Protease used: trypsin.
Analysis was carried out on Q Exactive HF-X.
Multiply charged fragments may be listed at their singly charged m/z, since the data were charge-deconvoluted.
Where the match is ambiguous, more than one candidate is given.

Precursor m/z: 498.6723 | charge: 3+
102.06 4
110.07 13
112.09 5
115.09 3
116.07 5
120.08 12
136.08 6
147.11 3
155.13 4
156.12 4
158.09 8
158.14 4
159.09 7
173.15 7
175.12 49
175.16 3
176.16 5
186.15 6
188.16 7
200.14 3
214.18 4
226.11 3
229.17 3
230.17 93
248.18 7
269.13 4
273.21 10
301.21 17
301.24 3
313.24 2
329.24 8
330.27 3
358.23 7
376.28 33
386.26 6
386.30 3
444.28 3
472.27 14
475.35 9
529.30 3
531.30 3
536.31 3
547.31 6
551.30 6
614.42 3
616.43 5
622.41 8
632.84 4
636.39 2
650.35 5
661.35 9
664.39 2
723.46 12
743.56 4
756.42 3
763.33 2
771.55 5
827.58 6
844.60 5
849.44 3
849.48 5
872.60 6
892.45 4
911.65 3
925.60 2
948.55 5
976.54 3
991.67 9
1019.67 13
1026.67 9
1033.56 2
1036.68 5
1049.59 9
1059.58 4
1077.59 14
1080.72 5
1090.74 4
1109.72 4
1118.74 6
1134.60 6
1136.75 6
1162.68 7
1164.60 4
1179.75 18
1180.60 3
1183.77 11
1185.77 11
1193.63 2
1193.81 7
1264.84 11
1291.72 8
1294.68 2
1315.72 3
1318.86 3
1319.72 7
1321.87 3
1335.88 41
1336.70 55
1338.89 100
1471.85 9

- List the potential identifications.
  (tmt)-ALK(tmt)TFVK(tmt) - 99%

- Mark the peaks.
  376.28 is y1 | 475.35 is y2 | 622.41 is y3 | 723.46 is y4 | 1080.72 is y5 | 1193.81 is y6 | 301.21 is b1 | 771.55 is b3 | 872.60 is b4 | 1019.67 is b5 | 1118.74 is b6 | 273.21 is a1 | 386.30 is a2 | 743.56 is a3 | 844.60 is a4 | 991.67 is a5 | 1090.74 is a6 | 120.08 is immonium F | 230.17 is cleaved tag

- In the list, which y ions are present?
  y1, y2, y3, y4, y5 and y6.

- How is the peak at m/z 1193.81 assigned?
  m/z 1193.81, ion y6, the last 6 residues (LKTFVK), charge 1+.